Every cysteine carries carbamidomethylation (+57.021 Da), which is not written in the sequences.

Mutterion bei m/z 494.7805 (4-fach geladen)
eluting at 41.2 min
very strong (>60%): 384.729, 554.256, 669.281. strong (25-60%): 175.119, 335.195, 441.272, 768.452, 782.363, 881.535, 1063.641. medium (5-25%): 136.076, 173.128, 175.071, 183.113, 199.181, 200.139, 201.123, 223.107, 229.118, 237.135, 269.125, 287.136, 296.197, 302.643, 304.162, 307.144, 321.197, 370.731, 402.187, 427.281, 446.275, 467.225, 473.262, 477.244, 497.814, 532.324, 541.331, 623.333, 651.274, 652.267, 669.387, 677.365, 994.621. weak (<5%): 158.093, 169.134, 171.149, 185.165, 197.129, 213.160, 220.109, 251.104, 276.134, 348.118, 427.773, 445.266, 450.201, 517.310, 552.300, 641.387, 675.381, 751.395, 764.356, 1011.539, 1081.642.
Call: VHVHPVVLLSIIDSYER (0.99)
Elemental formula: C91H146N24O25
Mass error: +1.9 ppm
Intensity explained: 82%
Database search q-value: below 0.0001
Organism: Echinococcus multilocularis
Residues whose order the peaks leave open: V1-H2, V3-H4, P5-V6
Fragment ions:
669.28 y5
554.26 y4
384.73 b7++
175.12 y1
768.45 b7
441.27 b8++
881.54 b8
335.20 b6++
1063.64 b10-H2O
782.36 y6
532.32 b10-H2O++
136.08 Imm-Y
473.26 b4
201.12 int LS
173.13 int LS-CO
467.23 y3
237.14 b2
651.27 y5-H2O
296.20 int PVV
229.12 int ID
669.39 b6
304.16 y2
183.11 int LS-H2O
223.11 int SY-CO
497.81 b9++
541.33 b10++
287.14 y2-NH3
994.62 b9
169.13 int PV-CO
1081.64 b10
445.27 a4
764.36 y6-H2O
251.10 int SY
213.16 int VL
185.17 int VL-CO
450.20 y3-NH3
197.13 int PV
158.09 y1-NH3
552.30 b5-H2O
641.39 a6

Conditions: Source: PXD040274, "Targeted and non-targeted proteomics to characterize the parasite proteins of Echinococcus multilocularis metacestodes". This one is from Echinococcus multilocularis. Sample details: material: metacestode vesicle tissue; method: nanoLC C18, Q Exactive, data-dependent label-free. Protein cleavage by trypsin. Tandem mass spectra were obtained by HCD.